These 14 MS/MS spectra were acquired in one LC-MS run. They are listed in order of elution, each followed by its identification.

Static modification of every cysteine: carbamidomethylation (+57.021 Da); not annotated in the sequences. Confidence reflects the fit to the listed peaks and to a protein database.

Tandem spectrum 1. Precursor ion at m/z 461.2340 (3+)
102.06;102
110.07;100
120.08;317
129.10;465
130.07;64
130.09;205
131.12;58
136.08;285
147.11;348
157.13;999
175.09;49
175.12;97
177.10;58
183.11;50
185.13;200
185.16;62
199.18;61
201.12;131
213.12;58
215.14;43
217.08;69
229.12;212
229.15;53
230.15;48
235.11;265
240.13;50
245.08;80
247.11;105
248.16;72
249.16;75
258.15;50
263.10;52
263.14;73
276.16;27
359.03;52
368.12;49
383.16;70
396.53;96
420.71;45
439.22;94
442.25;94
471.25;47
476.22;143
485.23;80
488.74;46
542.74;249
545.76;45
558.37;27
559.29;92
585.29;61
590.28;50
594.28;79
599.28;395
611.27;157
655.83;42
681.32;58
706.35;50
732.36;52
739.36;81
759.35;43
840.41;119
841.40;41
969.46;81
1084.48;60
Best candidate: AILDETKGDYEK
Conf.: 99%
Error: +2.1 ppm
Species: Homo sapiens
Precursor neutral mass: 1380.680 Da
Residues the ladder does not order: G8-D9
Assignments: 157.13 is a(2); 129.10 is y(1)-H2O; 599.28 is y(10)²⁺; 147.11 is y(1); 136.08 is imm. Y; 542.74 is y(9)²⁺; 229.12 is int(LD); 130.09 is y(1)-NH3; 185.13 is b(2); 611.27 is y(5); 476.22 is y(8)-H2O²⁺; 201.12 is int(LD-CO); 840.41 is y(7); 102.06 is imm. E; 439.22 is y(3); 969.46 is y(8); 739.36 is y(6); 485.23 is y(8)²⁺; 245.08 is int(DE); 217.08 is int(DE-CO); 1084.48 is y(9); 258.15 is y(2)-H2O; 590.28 is y(10)-H2O²⁺; 230.15 is int(TK); 420.71 is y(7)²⁺; 655.83 is y(11)²⁺; 276.16 is y(2)

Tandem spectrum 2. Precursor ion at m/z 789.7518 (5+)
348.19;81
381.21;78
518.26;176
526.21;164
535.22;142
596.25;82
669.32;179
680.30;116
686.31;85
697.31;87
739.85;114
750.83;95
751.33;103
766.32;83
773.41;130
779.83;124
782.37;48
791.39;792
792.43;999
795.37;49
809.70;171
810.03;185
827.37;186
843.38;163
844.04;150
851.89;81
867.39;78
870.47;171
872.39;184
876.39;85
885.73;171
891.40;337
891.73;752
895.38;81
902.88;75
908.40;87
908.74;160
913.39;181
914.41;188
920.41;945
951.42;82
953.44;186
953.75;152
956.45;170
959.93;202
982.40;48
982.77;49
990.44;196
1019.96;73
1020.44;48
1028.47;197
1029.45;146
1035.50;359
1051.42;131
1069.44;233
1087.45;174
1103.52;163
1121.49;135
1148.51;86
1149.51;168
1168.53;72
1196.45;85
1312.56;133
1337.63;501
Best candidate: GSAGHWTSESSVSGSTGQWHSESGSFRPDSPGSGNARPN
Conf.: 90%
Error: +2.4 ppm
Species: Homo sapiens
Precursor neutral mass: 3943.723 Da
Residues the ladder does not order: G1-W6, S8-E9, G17-Q18, S21-E22, S23-R27, P28-D29, S30-N39
Assignments: 920.41 is y(27)³⁺; 891.73 is y(26)³⁺ isotope; 891.40 is y(26)³⁺; 1069.44 is b(11)-H2O; 959.93 is y(19)²⁺; 1028.47 is y(20)²⁺; 953.44 is y(28)³⁺; 872.39 is y(25)³⁺; 913.39 is b(9); 1087.45 is b(11); 809.70 is y(23)³⁺; 956.45 is y(10); 843.38 is y(24)³⁺; 535.22 is b(11)-H2O²⁺; 1121.49 is y(21)²⁺; 1312.56 is b(14)-H2O; 751.33 is b(16)-H2O²⁺ isotope; 750.83 is b(16)-H2O²⁺; 697.31 is b(7); 766.32 is b(8)-H2O; 596.25 is b(6); 951.42 is y(19)-NH3²⁺; 851.89 is y(17)²⁺; 895.38 is b(9)-H2O; 1019.96 is y(20)-NH3²⁺; 1168.53 is y(12); 982.40 is b(10)-H2O

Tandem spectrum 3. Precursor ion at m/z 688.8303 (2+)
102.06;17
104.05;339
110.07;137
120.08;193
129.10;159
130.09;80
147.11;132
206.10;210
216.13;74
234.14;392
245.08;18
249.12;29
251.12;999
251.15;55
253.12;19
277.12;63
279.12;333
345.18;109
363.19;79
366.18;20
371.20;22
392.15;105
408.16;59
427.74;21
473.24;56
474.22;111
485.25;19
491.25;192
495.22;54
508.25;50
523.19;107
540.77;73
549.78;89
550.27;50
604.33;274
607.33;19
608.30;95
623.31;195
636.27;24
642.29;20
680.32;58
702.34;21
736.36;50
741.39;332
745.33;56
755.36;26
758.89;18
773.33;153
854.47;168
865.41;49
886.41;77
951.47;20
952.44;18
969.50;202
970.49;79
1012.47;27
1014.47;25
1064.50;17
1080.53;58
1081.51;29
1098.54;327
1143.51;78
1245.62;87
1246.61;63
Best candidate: MFEDLHIQESK
Conf.: 99%
Error: +1.3 ppm
Species: Homo sapiens
Precursor neutral mass: 1375.646 Da
Residues the ladder does not order: none
Assignments: 251.12 is a(2); 234.14 is y(2); 104.05 is imm. M; 279.12 is b(2); 741.39 is y(6); 1098.54 is y(9); 604.33 is y(5); 969.50 is y(8); 623.31 is y(10)²⁺; 120.08 is imm. F; 491.25 is y(4); 854.47 is y(7); 129.10 is y(1)-H2O; 773.33 is b(6); 110.07 is imm. H; 147.11 is y(1); 474.22 is y(4)-NH3; 345.18 is y(3)-H2O; 523.19 is b(4); 392.15 is int(FED); 549.78 is y(9)²⁺; 1245.62 is y(10); 130.09 is y(1)-NH3; 363.19 is y(3); 1143.51 is b(9); 886.41 is b(7); 216.13 is y(2)-H2O; 540.77 is y(9)-H2O²⁺; 277.12 is int(FE); 408.16 is b(3); 1080.53 is y(9)-H2O; 680.32 is precursor-NH3²⁺; 473.24 is y(4)-H2O; 745.33 is a(6); 251.15 is int(LH); 495.22 is int(EDLH); 508.25 is int(HIQE); 249.12 is int(FE-CO); 1081.51 is y(9)-NH3; 1014.47 is b(8); 636.27 is b(5); 371.20 is y(6)²⁺; 427.74 is y(7)²⁺; 366.18 is int(DLH); 485.25 is y(8)²⁺; 245.08 is int(ED); 102.06 is imm. E

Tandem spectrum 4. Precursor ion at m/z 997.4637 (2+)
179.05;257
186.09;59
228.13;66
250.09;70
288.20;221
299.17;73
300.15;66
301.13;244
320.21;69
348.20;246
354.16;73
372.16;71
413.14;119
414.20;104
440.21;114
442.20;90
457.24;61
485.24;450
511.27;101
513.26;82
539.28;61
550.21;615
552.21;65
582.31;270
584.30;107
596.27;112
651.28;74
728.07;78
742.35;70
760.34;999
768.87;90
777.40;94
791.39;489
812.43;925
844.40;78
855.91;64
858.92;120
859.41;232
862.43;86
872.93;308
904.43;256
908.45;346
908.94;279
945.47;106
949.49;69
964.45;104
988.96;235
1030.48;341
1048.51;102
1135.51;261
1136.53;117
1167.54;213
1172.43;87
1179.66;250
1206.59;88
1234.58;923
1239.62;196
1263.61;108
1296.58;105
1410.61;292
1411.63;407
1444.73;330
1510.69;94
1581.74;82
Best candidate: ADINAVNEHGNVPLHYAC
Conf.: 99%
Error: +0.8 ppm
Species: Homo sapiens
Precursor neutral mass: 1992.913 Da
Residues the ladder does not order: A1-D2, G10-N11, P13-L14
Assignments: 760.34 is y(6); 1234.58 is b(12); 550.21 is y(4); 791.39 is b(15)²⁺; 485.24 is b(5); 1411.63 is y(12) isotope; 908.45 is b(17)²⁺; 1030.48 is y(9); 1444.73 is b(14); 872.93 is b(16)²⁺; 1410.61 is y(12); 582.31 is int(PLHYA); 1135.51 is b(11); 179.05 is y(1); 904.43 is y(16)²⁺; 348.20 is int(PLH); 301.13 is int(HY); 988.96 is precursor-NH3²⁺; 859.41 is y(7); 1167.54 is y(10); 413.14 is y(3); 584.30 is b(6); 1296.58 is y(11); 964.45 is b(9); 414.20 is b(4); 511.27 is int(PLHY); 299.17 is int(INA); 250.09 is y(2); 228.13 is int(IN); 300.15 is b(3); 186.09 is int(NA)

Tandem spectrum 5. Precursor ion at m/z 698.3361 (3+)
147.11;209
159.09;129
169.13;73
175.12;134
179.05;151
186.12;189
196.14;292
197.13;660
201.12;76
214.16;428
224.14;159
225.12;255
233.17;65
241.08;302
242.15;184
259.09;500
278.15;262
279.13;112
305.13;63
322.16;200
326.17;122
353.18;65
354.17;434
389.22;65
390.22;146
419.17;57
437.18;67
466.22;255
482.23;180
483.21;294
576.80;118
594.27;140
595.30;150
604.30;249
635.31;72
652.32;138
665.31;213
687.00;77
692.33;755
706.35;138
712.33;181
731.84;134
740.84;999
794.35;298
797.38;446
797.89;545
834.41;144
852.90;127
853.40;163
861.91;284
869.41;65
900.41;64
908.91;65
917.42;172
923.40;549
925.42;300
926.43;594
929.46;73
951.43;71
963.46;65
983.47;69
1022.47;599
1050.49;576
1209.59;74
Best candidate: QIEELGSEGKVEEAQGMMK
Conf.: 99%
Error: +2.3 ppm
Species: Homo sapiens
Precursor neutral mass: 2091.986 Da
Residues the ladder does not order: Q1-I2, S7-E8, G9-K10, G16-M17
Assignments: 740.84 is y(14)²⁺; 692.33 is precursor-H2O³⁺; 1022.47 is y(9); 926.43 is y(17)²⁺; 923.40 is y(8); 797.89 is y(15)²⁺ isotope; 259.09 is int(EE); 797.38 is y(15)²⁺; 354.17 is b(3)-NH3; 214.16 is a(2); 241.08 is int(EE-H2O); 925.42 is b(9)-H2O; 794.35 is y(7); 483.21 is b(4)-NH3; 861.91 is y(16)²⁺; 278.15 is y(2); 466.22 is y(4); 225.12 is b(2)-NH3; 604.30 is y(11)²⁺; 665.31 is y(6); 147.11 is y(1); 186.12 is int(GK); 242.15 is b(2); 712.33 is y(13)²⁺; 482.23 is b(4)-H2O; 917.42 is y(17)-H2O²⁺; 853.40 is y(16)-NH3²⁺; 224.14 is b(2)-H2O; 594.27 is y(5); 652.32 is b(6)-H2O; 731.84 is y(14)-H2O²⁺; 852.90 is y(16)-H2O²⁺; 576.80 is b(11)-H2O²⁺; 353.18 is b(3)-H2O

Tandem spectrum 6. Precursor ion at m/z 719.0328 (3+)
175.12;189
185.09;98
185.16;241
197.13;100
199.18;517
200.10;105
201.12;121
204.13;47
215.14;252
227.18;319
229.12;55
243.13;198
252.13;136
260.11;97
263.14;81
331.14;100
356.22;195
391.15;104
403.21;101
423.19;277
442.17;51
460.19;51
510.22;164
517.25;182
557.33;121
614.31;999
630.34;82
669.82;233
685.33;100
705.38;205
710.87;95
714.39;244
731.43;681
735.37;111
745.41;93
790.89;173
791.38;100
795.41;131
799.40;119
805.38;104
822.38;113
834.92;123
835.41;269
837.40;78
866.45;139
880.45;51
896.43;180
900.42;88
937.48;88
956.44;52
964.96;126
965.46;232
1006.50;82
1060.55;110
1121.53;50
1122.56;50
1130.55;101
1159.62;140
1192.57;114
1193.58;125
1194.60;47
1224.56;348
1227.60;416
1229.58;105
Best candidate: LIEMAQIEPPHHELNPMR
Conf.: 99%
Error: +2.4 ppm
Species: Homo sapiens
Precursor neutral mass: 2154.077 Da
Residues the ladder does not order: I7-E8, P10-H11, H12-E13, P16-M17
Assignments: 614.31 is y(10)²⁺; 199.18 is a(2); 1227.60 is y(10); 227.18 is b(2); 215.14 is int(IE-CO); 669.82 is y(11)-H2O²⁺; 965.46 is y(16)²⁺ isotope; 243.13 is int(IE); 356.22 is b(3); 175.12 is y(1); 517.25 is y(4); 896.43 is y(7); 790.89 is y(13)-NH3²⁺; 964.96 is y(16)²⁺; 834.92 is y(14)²⁺; 799.40 is y(13)²⁺; 735.37 is y(12)²⁺; 200.10 is int(AQ); 403.21 is y(3); 1130.55 is y(9); 331.14 is int(MAQ); 630.34 is y(5); 956.44 is y(16)-NH3²⁺; 460.19 is int(EMAQ)

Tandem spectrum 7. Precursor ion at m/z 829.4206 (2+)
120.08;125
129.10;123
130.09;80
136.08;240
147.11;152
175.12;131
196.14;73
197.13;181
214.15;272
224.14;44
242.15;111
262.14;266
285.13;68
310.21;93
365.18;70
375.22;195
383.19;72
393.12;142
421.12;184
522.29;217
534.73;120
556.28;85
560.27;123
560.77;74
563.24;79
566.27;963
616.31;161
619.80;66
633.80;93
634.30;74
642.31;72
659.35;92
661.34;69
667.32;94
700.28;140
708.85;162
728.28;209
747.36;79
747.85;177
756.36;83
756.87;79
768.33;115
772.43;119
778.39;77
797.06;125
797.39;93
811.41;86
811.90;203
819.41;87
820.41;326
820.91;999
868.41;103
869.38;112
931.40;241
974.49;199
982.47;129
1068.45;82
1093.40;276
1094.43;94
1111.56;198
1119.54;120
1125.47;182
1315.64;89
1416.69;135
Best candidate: QLTGFHSDLHFLDK
Conf.: 99%
Error: +0.4 ppm
Species: Homo sapiens
Precursor neutral mass: 1656.827 Da
Residues the ladder does not order: Q1-L2, G4-F5, S7-D8
Assignments: 820.91 is precursor-NH3²⁺; 820.41 is precursor-H2O²⁺; 214.15 is a(2); 262.14 is y(2); 522.29 is y(4); 974.49 is y(8); 1111.56 is y(9); 375.22 is y(3); 747.85 is b(13)-NH3²⁺; 708.85 is y(12)²⁺; 147.11 is y(1); 1416.69 is y(12); 120.08 is imm. F; 129.10 is y(1)-H2O; 772.43 is y(6); 869.38 is b(8)-NH3; 242.15 is b(2); 667.32 is b(6)-NH3; 633.80 is b(11)-NH3²⁺; 659.35 is y(5); 1315.64 is y(11); 556.28 is y(9)²⁺; 756.36 is b(13)²⁺; 130.09 is y(1)-NH3; 747.36 is b(13)-H2O²⁺; 756.87 is y(13)-NH3²⁺; 383.19 is b(4)-NH3; 642.31 is b(11)²⁺; 285.13 is int(FH); 224.14 is b(2)-H2O

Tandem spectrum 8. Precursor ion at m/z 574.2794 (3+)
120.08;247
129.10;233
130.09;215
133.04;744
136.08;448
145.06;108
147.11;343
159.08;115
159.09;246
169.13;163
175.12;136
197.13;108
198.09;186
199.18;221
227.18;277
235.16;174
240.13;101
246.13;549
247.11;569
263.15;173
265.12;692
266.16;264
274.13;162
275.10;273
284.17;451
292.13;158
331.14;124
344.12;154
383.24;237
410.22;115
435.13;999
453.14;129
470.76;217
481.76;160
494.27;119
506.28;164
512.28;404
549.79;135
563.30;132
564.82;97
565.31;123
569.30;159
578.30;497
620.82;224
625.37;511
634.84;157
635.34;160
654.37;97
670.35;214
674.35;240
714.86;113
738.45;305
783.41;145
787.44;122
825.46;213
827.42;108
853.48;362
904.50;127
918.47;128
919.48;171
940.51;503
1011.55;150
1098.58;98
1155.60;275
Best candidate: EYCLGSASDLLEVHK
Conf.: 99%
Error: +1.5 ppm
Precursor neutral mass: 1719.816 Da
Residues the ladder does not order: E1-Y2
Assignments: 435.13 is b(3)-H2O; 133.04 is imm. C(cam); 265.12 is a(2); 625.37 is y(5); 940.51 is y(8); 578.30 is y(11)²⁺; 284.17 is y(2); 136.08 is imm. Y; 512.28 is y(4); 853.48 is y(7); 147.11 is y(1); 738.45 is y(6); 227.18 is int(LL); 1155.60 is y(11); 275.10 is b(2)-H2O; 266.16 is y(2)-H2O; 383.24 is y(3); 129.10 is y(1)-H2O; 199.18 is int(LL-CO); 470.76 is y(8)²⁺; 130.09 is y(1)-NH3; 506.28 is y(9)²⁺; 635.34 is y(12)²⁺ isotope; 569.30 is y(11)-H2O²⁺; 634.84 is y(12)²⁺; 1011.55 is y(9); 549.79 is y(10)²⁺; 453.14 is b(3); 331.14 is int(CLG); 494.27 is y(4)-H2O; 159.08 is int(SA); 714.86 is y(13)²⁺; 145.06 is int(GS); 1098.58 is y(10)

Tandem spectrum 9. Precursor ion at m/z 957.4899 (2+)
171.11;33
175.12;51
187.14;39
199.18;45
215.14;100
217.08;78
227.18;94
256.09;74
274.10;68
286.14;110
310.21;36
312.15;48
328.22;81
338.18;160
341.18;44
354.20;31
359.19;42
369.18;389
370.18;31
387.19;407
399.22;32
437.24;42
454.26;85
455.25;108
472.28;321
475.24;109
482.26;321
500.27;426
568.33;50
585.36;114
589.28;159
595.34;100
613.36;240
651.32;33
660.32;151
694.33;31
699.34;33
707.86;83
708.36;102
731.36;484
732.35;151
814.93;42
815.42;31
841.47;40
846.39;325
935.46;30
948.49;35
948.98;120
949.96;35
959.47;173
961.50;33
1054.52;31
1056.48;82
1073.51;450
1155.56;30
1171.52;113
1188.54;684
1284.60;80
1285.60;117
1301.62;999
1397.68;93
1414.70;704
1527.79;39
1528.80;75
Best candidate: LGDTIILDNLDAANHYR
Conf.: 99%
Error: +0.5 ppm
Species: Homo sapiens
Precursor neutral mass: 1912.965 Da
Residues the ladder does not order: L1-G2, A13-N14
Assignments: 1301.62 is y(11); 1414.70 is y(12); 1188.54 is y(10); 731.36 is y(6); 1073.51 is y(9); 500.27 is b(5); 387.19 is b(4); 369.18 is b(4)-H2O; 846.39 is y(7); 472.28 is a(5); 482.26 is b(5)-H2O; 613.36 is b(6); 959.47 is y(8); 338.18 is y(2); 660.32 is y(5); 948.98 is precursor-NH3²⁺; 1285.60 is y(11)-NH3 isotope; 585.36 is a(6); 286.14 is b(3); 475.24 is y(3); 708.36 is y(12)²⁺ isotope; 595.34 is b(6)-H2O; 215.14 is int(TI); 227.18 is int(II); 1397.68 is y(12)-NH3; 707.86 is y(12)²⁺; 1056.48 is y(9)-NH3; 328.22 is int(TII); 1284.60 is y(11)-NH3; 217.08 is int(DT); 256.09 is int(GDT-H2O); 274.10 is int(GDT); 175.12 is y(1); 199.18 is int(II-CO); 359.19 is a(4); 814.93 is y(14)²⁺; 841.47 is b(8); 187.14 is int(TI-CO); 1527.79 is y(13); 310.21 is int(TII-H2O); 948.49 is precursor-H2O²⁺; 699.34 is y(12)-NH3²⁺; 171.11 is b(2)

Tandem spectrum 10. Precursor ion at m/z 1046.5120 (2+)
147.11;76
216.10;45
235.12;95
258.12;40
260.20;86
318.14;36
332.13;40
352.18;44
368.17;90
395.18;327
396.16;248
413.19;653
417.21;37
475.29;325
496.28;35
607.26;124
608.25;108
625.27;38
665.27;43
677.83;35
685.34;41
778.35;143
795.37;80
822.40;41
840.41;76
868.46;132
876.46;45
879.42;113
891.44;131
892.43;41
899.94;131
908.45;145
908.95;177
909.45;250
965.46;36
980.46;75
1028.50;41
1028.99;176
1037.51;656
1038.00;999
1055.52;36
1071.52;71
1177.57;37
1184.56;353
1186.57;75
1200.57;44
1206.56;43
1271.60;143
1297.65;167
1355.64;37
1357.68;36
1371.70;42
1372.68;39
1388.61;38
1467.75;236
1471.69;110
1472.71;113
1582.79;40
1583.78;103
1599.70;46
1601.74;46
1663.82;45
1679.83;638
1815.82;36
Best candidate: QFHPDGLIFGTGTMDSQIK
Conf.: 99%
Error: -0.0 ppm
Species: Homo sapiens
Precursor neutral mass: 2091.009 Da
Residues the ladder does not order: Q1-F2, G6-L7, T13-D15, S16-Q17
Assignments: 1038.00 is precursor-NH3²⁺; 1037.51 is y(10); 413.19 is b(3); 1679.83 is y(16); 1184.56 is y(11); 395.18 is b(3)-H2O; 475.29 is y(4); 909.45 is y(17)²⁺ isotope; 396.16 is b(3)-NH3; 1467.75 is y(14); 908.95 is y(17)²⁺; 1297.65 is y(12); 908.45 is b(8); 778.35 is b(7)-NH3; 899.94 is y(17)-H2O²⁺; 891.44 is b(8)-NH3; 607.26 is b(5)-H2O; 879.42 is y(8); 608.25 is b(5)-NH3; 235.12 is int(HP); 260.20 is y(2); 795.37 is b(7); 147.11 is y(1); 840.41 is y(16)²⁺; 980.46 is y(9); 1599.70 is b(15)-H2O; 216.10 is int(SQ); 665.27 is b(6)-NH3; 822.40 is y(7); 258.12 is b(2)-H2O; 1582.79 is y(15); 625.27 is b(5); 1055.52 is b(9); 1815.82 is b(17)-NH3; 677.83 is b(13)-NH3²⁺; 496.28 is int(PDGLI)
Probably mixed in: LATYGITVAELTGDHQLCK, charge 2, m/z 1045.53; its peaks: 685.34 is y(5); 1071.52 is y(9); 1200.57 is y(10); 1271.60 is y(11)

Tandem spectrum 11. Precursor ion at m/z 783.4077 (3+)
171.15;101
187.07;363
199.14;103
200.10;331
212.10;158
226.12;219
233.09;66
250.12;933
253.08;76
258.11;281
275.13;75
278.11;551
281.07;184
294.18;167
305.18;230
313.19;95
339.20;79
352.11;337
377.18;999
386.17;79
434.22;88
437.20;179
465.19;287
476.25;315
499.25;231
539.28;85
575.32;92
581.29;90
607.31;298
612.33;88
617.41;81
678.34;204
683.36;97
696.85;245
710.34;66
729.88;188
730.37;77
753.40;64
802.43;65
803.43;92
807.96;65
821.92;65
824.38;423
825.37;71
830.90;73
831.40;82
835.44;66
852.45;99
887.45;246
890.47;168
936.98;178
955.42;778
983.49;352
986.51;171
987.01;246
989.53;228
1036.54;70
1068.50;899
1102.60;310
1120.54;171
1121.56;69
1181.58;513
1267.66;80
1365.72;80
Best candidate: NYVVVLSDGPALHPAHAPQISY
Conf.: 90%
Error: +2.2 ppm
Species: Homo sapiens
Precursor neutral mass: 2347.201 Da
Residues the ladder does not order: N1-Y2, S7-D8, G9-L12, P14-H16, P18-Y22
Assignments: 377.18 is b(3); 250.12 is a(2); 278.11 is b(2); 983.49 is y(9); 476.25 is b(4); 607.31 is y(5); 887.45 is y(17)²⁺; 987.01 is y(19)²⁺ isotope; 226.12 is int(GPA); 678.34 is y(6); 729.88 is y(14)²⁺; 936.98 is y(18)²⁺; 1120.54 is y(10); 986.51 is y(19)²⁺; 890.47 is b(8); 683.36 is b(13)²⁺; 575.32 is b(5); 831.40 is y(16)²⁺ isotope; 1365.72 is b(13); 339.20 is int(PQI); 830.90 is y(16)²⁺; 821.92 is y(16)-H2O²⁺
Probably mixed in: GEAQLLMNEFESAK, charge 2, m/z 783.88; its peaks: 187.07 is b(2); 258.11 is b(3); 305.18 is y(3); 386.17 is b(4); 434.22 is y(4); 499.25 is b(5); 581.29 is y(5); 612.33 is b(6); 824.38 is y(7); 955.42 is y(8); 1068.50 is y(9); 1181.58 is y(10)

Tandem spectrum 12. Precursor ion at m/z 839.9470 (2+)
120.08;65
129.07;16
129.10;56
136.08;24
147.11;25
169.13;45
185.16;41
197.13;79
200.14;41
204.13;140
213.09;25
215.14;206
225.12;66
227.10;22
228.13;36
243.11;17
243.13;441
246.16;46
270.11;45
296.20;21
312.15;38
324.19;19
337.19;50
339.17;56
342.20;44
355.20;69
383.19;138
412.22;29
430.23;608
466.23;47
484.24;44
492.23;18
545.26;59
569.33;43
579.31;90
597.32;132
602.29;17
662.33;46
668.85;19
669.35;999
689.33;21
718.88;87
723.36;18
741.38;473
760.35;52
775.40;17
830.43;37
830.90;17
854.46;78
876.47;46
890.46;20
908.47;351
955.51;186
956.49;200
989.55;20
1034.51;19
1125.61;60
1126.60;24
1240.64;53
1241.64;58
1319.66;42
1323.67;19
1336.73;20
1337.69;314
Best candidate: EIVPN[+0.9840]GITLPVDPEGK
Conf.: 99%
Error: -1.8 ppm
Species: Homo sapiens
Precursor neutral mass: 1677.879 Da
Residues the ladder does not order: E1-I2, G6-I7, P10-V11, P13-E14
Assignments: 669.35 is y(13)²⁺; 430.23 is y(4); 741.38 is y(7); 243.13 is b(2); 1337.69 is y(13); 215.14 is a(2); 955.51 is y(9); 204.13 is y(2); 383.19 is int(PN[+0.9840]GI); 597.32 is int(PN[+0.9840]GITL); 718.88 is y(14)²⁺; 197.13 is int(VP); 854.46 is y(8); 225.12 is b(2)-H2O; 1125.61 is y(11); 545.26 is y(5); 1241.64 is y(12) isotope; 129.10 is y(1)-H2O; 1240.64 is y(12); 270.11 is int(PN[+0.9840]G); 169.13 is int(VP-CO); 342.20 is b(3); 484.24 is int(PN[+0.9840]GIT); 312.15 is int(VPN[+0.9840]); 412.22 is y(4)-H2O; 147.11 is y(1); 213.09 is int(PN[+0.9840]); 227.10 is int(PE); 324.19 is b(3)-H2O; 723.36 is y(7)-H2O

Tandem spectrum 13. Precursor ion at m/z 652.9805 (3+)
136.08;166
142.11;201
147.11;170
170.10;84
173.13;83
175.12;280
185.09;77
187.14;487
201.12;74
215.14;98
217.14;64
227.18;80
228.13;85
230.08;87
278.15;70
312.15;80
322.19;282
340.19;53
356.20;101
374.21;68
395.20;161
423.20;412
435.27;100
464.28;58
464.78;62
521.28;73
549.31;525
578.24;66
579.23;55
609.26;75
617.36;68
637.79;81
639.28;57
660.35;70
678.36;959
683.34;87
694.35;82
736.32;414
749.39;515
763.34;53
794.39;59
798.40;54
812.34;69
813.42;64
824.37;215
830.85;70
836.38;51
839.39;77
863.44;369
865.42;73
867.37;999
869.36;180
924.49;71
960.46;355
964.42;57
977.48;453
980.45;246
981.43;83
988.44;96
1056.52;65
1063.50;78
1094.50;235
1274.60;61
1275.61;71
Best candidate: GEVHPSEMINNAENLFR
Conf.: 99%
Error: +1.9 ppm
Species: Homo sapiens
Precursor neutral mass: 1955.920 Da
Residues the ladder does not order: G1-H4, P5-E7
Assignments: 867.37 is b(8); 678.36 is y(5); 549.31 is y(4); 749.39 is y(6); 977.48 is y(8); 736.32 is b(7); 423.20 is b(4); 863.44 is y(7); 960.46 is y(8)-NH3; 322.19 is y(2); 175.12 is y(1); 980.45 is b(9); 1094.50 is b(10); 395.20 is a(4); 435.27 is y(3); 228.13 is int(IN); 185.09 is int(PS); 660.35 is y(5)-H2O

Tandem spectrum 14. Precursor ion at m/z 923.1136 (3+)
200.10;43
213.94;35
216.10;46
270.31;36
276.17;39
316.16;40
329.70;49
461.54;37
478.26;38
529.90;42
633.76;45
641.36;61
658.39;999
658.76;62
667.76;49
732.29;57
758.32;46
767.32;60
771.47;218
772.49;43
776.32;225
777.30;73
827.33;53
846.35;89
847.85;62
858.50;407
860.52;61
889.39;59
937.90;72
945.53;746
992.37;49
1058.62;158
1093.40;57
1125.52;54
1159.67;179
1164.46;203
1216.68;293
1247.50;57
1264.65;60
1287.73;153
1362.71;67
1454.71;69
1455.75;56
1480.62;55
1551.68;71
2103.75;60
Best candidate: DDFFHDQSTATSQAGTLSSIPTALTR
Conf.: 90%
Error: +3.4 ppm
Species: Homo sapiens
Precursor neutral mass: 2766.319 Da
Residues the ladder does not order: D1-S8, T9-A10, T11-Q13, P21-L24, T25-R26
Assignments: 658.39 is y(6); 945.53 is y(9); 858.50 is y(8); 1216.68 is y(12); 776.32 is b(14)²⁺; 771.47 is y(7); 1164.46 is b(10); 1159.67 is y(11); 1058.62 is y(10); 1287.73 is y(13); 846.35 is b(16)-H2O²⁺; 641.36 is y(6)-NH3; 767.32 is b(14)-H2O²⁺; 1247.50 is b(11)-H2O; 732.29 is b(13)-NH3²⁺; 329.70 is y(6)²⁺; 667.76 is b(12)-H2O²⁺; 992.37 is b(8); 216.10 is int(QS); 200.10 is int(QA); 276.17 is y(2)

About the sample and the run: The analysed material came from Homo sapiens. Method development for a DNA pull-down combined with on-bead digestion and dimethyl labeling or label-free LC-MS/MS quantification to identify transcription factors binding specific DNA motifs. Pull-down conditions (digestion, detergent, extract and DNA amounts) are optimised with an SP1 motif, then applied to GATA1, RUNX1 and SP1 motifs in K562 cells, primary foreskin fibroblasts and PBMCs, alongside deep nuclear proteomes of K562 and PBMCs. Sample details: material: peripheral blood mononuclear cell nuclear extract; treatment: none (nuclear proteome); extract: nuclear extract, FASP digest; method: label-free, SAX fractionation; fraction: SAX pH 6. Fragmentation method: HCD.